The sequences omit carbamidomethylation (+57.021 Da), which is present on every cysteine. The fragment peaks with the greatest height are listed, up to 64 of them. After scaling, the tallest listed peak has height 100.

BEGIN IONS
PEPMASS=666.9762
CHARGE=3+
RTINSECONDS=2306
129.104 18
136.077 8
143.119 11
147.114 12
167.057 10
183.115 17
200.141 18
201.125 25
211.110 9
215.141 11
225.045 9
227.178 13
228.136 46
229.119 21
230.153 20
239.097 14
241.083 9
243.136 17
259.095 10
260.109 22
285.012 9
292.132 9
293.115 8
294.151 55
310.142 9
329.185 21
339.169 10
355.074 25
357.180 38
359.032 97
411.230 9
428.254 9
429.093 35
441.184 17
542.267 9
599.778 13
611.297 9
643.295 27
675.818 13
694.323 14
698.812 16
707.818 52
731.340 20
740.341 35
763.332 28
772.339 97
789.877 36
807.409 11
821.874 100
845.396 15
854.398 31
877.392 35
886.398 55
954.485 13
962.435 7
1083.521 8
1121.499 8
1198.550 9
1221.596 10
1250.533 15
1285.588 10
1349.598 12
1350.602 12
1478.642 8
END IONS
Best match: GGIEVEESDEFIREDM(ox)K
How sure: 99%
Also possible: none close
Molecular formula: C83H131N21O34S | Calculated mass: 1997.8888 Da | Error: +9.0 ppm | Share of listed intensity explained: 69% | Bond coverage: 12 of 16 | From protein: Stromal interaction molecule 2 (STIM2, Q9P246) | Residues: 85-101
Marked peaks: y1-H2O at 129.104; y1 at 147.114; a3 at 200.141; internal-EV-CO at 201.125; internal-EV-H2O at 211.110; internal-IE-CO at 215.141; b3 at 228.136; internal-EV at 229.119; y2-CH4SO at 230.153; internal-EE-H2O at 241.083; internal-IE at 243.136; internal-EE at 259.095; y2 at 294.151; a4 at 329.185; b4-H2O at 339.169; b4 at 357.180; y8(2+) at 542.267; y9(2+) at 599.778; y10-CH4SO(2+) at 611.297; y10(2+) at 643.295; y11-CH4SO(2+) at 675.818; y5 at 694.323; y11-H2O(2+) at 698.812; y11(2+) at 707.818; y12-CH4SO(2+) at 740.341; y12-H2O(2+) at 763.332; y12(2+) at 772.339; y13-CH4SO(2+) at 789.877; y6 at 807.409; y13(2+) at 821.874; y14-CH4SO(2+) at 854.398; y14-H2O(2+) at 877.392; y14(2+) at 886.398; y7 at 954.485; y8 at 1083.521; y9 at 1198.550; y10 at 1285.588

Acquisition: Sample organism: Homo sapiens. For these spectra the fragmentation method was HCD.